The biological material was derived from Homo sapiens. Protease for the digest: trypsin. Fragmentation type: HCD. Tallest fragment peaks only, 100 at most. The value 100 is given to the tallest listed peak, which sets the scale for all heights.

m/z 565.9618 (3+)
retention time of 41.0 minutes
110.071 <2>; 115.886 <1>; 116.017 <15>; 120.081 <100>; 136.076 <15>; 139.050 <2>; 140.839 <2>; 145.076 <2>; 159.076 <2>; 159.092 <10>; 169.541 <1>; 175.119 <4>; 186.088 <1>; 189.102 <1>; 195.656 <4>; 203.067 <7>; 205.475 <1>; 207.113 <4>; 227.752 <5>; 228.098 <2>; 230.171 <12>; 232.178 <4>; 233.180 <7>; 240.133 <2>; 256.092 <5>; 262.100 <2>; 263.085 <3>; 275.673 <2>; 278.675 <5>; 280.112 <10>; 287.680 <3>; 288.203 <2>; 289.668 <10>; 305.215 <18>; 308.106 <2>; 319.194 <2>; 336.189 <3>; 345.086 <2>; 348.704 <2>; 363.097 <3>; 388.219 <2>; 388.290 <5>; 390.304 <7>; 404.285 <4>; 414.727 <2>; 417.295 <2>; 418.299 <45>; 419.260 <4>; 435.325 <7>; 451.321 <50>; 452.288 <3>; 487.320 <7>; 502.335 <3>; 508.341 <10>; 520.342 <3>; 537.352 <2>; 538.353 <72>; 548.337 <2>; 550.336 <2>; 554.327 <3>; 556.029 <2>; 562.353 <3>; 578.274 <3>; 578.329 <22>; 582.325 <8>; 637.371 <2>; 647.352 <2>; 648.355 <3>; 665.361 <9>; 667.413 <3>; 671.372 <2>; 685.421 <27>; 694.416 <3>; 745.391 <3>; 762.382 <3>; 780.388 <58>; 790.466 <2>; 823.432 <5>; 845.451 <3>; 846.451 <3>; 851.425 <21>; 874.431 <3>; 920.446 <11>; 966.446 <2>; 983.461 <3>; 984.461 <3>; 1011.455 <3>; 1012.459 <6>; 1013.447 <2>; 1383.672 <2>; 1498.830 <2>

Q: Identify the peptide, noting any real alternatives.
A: [TMTpro]-LC[Carbamidomethyl]SDAC[Carbamidomethyl]FSK[TMTpro], probability 99%

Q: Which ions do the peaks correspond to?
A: {"120.08": "Imm-F", "203.07": "SD internal", "280.11": "C[Carbamidomethyl]F-CO internal", "305.22": "whole tag", "308.11": "C[Carbamidomethyl]F internal", "345.09": "C[Carbamidomethyl]SD-H2O internal", "363.10": "C[Carbamidomethyl]SD internal", "390.30": "a1", "418.30": "b1", "451.32": "y1", "520.34": "y2-H2O", "538.35": "y2", "550.34": "a2", "578.33": "b2", "637.37": "a3", "647.35": "b3-H2O", "665.36": "b3", "667.41": "y3-H2O", "685.42": "y3", "762.38": "b4-H2O", "780.39": "b4", "823.43": "a5", "845.45": "y4", "851.43": "b5", "983.46": "a6", "984.46": "a6 M+1", "1011.46": "b6"}